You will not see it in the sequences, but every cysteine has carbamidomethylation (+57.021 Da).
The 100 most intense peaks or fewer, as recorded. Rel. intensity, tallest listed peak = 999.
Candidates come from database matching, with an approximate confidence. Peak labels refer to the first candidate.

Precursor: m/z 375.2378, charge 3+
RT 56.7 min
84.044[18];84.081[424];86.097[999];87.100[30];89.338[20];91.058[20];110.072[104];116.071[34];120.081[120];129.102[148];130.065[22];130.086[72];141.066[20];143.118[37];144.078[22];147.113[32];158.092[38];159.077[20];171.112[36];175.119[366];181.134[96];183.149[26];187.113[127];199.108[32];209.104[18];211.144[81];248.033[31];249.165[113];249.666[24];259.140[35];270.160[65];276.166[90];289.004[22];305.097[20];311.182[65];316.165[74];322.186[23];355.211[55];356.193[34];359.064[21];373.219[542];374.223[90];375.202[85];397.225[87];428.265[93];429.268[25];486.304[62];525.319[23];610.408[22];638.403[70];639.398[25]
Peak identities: imm. K-NH3 = 84.081, imm. L/I = 86.097, imm. L/I+i = 87.100, y1-NH3 = 158.092, internal PT-CO = 171.112, y1 = 175.119, internal PL-CO = 183.149, y3(2+) = 187.113, internal PT = 199.108, internal PL = 211.144, y2-NH3 = 259.140, y2 = 276.166, y3-H2O = 355.211, y3-NH3 = 356.193, y3 = 373.219, y3+i = 374.223, internal IWP = 397.225, b3 = 428.265, b3+i = 429.268, y4 = 486.304, b4 = 525.319, a5 = 610.408, b5 = 638.403
Likeliest peptide: KIWPLLPTR (firm, 99%)
PTMs: none; Chemical formula: C55H90N14O11; Calculated monoisotopic mass: 1122.6913 Da; Intensity explained: 71%; From protein: DUF447 family protein (SAMN04488557_3885, A0A1I7NW36); Residues: 71-79; Stretches of unproven order: K1-W3

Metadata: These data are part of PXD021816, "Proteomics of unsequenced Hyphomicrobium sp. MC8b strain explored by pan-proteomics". The sample comes from Hyphomicrobium sp. MC8b. Sample details: strain: MC8b; material: cells; medium: mineral minimal medium; time: exponential phase; genome: PRJEB40967. Digestion was done with trypsin. Spectra from Q Exactive HF.